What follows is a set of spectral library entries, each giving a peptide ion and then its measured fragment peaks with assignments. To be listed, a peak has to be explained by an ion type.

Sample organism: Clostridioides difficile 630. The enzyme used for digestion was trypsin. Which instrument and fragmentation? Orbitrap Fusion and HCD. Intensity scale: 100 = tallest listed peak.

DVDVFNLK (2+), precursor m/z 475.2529
147.112	7	y1
187.108	100	a2
215.103	34	b2
260.197	7	y2
262.118	16	internal-FN
357.211	7	y3-NH3
374.239	11	y3
521.309	14	y4
620.370	7	y5
735.407	21	y6
Match confidence: firm